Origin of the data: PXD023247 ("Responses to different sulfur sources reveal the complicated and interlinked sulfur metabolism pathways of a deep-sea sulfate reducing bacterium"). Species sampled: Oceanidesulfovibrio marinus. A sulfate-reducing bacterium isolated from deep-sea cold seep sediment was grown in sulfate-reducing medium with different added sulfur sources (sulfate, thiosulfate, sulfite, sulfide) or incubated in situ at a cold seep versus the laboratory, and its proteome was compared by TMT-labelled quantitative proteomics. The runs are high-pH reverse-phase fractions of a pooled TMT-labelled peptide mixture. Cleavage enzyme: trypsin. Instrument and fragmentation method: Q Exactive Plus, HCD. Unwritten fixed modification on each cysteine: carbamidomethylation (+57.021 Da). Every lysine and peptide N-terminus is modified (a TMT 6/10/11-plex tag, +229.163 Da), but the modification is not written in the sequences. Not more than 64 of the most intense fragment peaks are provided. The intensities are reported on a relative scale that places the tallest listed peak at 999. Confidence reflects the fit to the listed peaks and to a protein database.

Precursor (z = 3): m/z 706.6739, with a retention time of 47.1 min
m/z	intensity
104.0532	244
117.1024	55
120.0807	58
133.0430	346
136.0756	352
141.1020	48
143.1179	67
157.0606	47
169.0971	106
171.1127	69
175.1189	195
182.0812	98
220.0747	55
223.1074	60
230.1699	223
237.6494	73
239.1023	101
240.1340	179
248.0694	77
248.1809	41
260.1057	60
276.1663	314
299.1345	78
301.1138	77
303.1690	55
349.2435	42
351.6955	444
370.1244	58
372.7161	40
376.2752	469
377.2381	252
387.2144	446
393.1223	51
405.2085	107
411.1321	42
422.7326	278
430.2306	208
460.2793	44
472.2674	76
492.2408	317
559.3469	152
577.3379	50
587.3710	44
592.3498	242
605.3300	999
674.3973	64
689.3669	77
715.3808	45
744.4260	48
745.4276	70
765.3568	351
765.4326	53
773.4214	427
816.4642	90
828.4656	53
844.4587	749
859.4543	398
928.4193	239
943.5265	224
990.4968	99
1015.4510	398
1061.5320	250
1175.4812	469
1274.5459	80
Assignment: FPMPAAVCSYCLSETR
Confidence in the match: 0.99
PTMs: only the fixed ones
Mass error: +2.4 ppm
Matched intensity: 64%
Cleavages seen: 13 of 15
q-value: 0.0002
Precursor neutral mass: 2117.000 Da
Order not fixed by the main ion series: P2-M3, P4-A5
Marked peaks: 175.1189: y1; 276.1663: y2; 405.2085: y3; 492.2408: y4; 303.1690: y5++; 765.3568: y6; 928.4193: y7; 1015.4510: y8; 1175.4812: y9; 1274.5459: y10; 377.2381: b1; 605.3300: b3; 773.4214: b5; 844.4587: b6; 943.5265: b7; 349.2435: a1; 577.3379: a3; 745.4276: a5; 816.4642: a6; 141.1020: int(PA-CO); 143.1179: int(AV-CO); 169.0971: int(PA); 171.1127: int(AV); 220.0747: int(CS-CO); 240.1340: int(PAA); 248.0694: int(CS); 260.1057: int(VC); 393.1223: int(CSY-H2O); 411.1321: int(CSY); 104.0532: imm. M; 120.0807: imm. F; 133.0430: imm. C(cam); 136.0756: imm. Y; 230.1699: intact tag